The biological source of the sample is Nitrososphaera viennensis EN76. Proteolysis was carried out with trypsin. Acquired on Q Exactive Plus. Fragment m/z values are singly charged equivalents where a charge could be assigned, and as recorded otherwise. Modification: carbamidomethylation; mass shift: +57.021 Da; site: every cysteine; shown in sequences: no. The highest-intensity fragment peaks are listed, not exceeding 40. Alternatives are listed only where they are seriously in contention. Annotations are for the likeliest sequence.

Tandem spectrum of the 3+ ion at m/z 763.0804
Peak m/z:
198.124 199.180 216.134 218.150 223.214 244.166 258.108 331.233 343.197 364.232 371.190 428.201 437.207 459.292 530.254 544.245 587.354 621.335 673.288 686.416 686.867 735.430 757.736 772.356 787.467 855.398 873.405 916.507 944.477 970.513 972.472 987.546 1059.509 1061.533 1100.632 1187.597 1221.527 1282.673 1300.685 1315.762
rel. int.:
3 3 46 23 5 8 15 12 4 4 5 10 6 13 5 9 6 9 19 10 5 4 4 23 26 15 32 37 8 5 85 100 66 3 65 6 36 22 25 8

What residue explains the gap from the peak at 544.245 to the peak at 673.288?
A difference of 129.043 is observed; it matches glutamate (E), residue mass 129.043.

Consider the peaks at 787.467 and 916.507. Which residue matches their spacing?
The spacing comes out at 129.040. That corresponds to glutamate (E), residue mass 129.043.

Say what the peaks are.
198.124 int(SK-H2O)
216.134 int(SK)
218.150 y2
331.233 y3
428.201 b8-H2O²⁺
437.207 b8²⁺
459.292 y5
530.254 b10²⁺
544.245 b5
587.354 y6
673.288 b6
686.416 y7
772.356 b7
787.467 y8
855.398 b8-H2O
873.405 b8
916.507 y9
944.477 a9
970.513 y10-NH3
972.472 b9
987.546 y10
1059.509 b10
1100.632 y11
1187.597 b11
1282.673 b12-H2O
1300.685 b12
1315.762 y13

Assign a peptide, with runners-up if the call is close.
RGQSDEVTVSKLAETVQGALAK
Probability correct: 99%

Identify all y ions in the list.
y2, y3, y5, y6, y7, y8, y9, y10, y11 and y13.

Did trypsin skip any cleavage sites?
2 found, after R1 and K11.

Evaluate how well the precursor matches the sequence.
The error is +0.6 ppm relative to the theoretical m/z of 763.0799.